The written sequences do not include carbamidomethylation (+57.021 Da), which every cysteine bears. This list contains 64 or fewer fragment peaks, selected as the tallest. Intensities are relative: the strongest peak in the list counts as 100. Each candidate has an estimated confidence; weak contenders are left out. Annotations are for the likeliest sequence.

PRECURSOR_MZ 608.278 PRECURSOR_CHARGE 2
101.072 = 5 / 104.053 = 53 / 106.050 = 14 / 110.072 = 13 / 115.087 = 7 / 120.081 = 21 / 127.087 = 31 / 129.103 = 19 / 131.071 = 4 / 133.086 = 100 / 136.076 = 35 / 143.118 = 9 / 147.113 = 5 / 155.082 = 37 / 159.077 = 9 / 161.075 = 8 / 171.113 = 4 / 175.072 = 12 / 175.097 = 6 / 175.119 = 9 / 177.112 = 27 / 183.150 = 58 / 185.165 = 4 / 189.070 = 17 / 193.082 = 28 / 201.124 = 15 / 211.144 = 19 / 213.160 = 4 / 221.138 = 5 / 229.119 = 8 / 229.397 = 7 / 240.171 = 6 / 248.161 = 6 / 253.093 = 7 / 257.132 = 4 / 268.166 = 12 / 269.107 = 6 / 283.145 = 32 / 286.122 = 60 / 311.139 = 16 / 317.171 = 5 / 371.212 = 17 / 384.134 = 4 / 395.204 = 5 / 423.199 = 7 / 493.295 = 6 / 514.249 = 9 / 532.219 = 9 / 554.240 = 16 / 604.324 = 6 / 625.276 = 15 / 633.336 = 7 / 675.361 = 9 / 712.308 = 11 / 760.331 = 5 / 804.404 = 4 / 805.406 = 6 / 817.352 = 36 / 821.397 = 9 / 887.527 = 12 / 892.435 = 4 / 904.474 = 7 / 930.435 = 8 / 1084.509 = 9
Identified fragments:
| m/z | ion |
|---|---|
| 104.05 | Imm-M |
| 106.05 | y1 |
| 110.07 | Imm-H |
| 161.08 | a2 |
| 175.07 | y2-H2O |
| 189.07 | b2 |
| 193.08 | y2 |
| 268.17 | internal-GPL |
| 286.12 | b3 |
| 384.13 | internal-DHM |
| 423.20 | internal-GLDH |
| 514.25 | y10 2+ |
| 532.22 | y5 |
| 633.34 | internal-PLGLDH |
| 760.33 | y7 |
| 817.35 | y8 |
| 821.40 | b8 |
| 930.44 | y9 |
| 1084.51 | y11 |
Potential peptides:
1. MGPLGLDHMASS, 0.99
Backbone bonds with an ion: 9 of 11 | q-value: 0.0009 | Residues whose order the peaks leave open: L6-D7, M9-A10

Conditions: Taxon: Mus musculus. Proteolytic enzyme: trypsin. Acquired on Q Exactive HF. Charge deconvolution was applied to those fragments whose charge was readable.